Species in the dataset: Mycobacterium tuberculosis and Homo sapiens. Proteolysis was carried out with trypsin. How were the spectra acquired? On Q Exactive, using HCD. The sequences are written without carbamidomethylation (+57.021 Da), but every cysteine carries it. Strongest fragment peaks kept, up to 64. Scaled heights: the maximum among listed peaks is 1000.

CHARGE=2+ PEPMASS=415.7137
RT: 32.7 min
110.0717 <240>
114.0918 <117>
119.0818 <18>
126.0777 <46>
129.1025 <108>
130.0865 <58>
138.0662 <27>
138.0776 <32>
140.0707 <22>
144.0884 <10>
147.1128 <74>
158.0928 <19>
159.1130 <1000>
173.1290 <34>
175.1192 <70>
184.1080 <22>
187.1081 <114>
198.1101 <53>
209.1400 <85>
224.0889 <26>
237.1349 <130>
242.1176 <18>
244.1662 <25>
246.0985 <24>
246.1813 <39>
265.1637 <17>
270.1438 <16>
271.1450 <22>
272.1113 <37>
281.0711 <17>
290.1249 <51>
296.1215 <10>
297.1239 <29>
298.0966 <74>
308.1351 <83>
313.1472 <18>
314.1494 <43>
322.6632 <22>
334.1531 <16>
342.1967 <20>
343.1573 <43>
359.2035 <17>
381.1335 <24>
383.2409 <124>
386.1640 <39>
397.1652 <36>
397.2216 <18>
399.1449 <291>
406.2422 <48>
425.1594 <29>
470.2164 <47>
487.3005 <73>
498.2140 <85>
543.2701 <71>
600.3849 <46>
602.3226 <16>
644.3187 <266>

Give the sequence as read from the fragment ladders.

Precursor m/z = 415.7137, charge = 2+, neutral mass = 829.413 Da.

y ladder from the C-terminus, baseline water + proton = 19.018:
y1 147.1128: +128.0950 = K
y2 246.1813: +99.0685 = V
y3 383.2409: +137.0596 = H
y4 543.2701: +160.0292 = C(+57.02)
y5 644.3187: +101.0486 = T
Remainder from the last y ion to MH+: 186.10 = maybe S + V; order not shown

The steps fix [186.10]TCHVK, where a mass stands for residues that they leave open.

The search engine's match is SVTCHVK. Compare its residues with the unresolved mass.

186.10 Da is SV, whose residues add up to 186.100.
The whole peptide comes to 829.412 Da, against 829.413 measured.

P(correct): 99%
Identified fragments:
147.1128 → y1
246.1813 → y2
383.2409 → y3
543.2701 → y4
644.3187 → y5
322.6632 → y5^2
187.1081 → b2
129.1025 → y1-H2O
130.0865 → y1-NH3
314.1494 → y5-NH3^2
270.1438 → b3-H2O
159.1130 → a2
209.1400 → int HV-CO
237.1349 → int HV
298.0966 → int CH
381.1335 → int TCH-H2O
397.1652 → int CHV
399.1449 → int TCH
498.2140 → int VTCH
110.0717 → imm H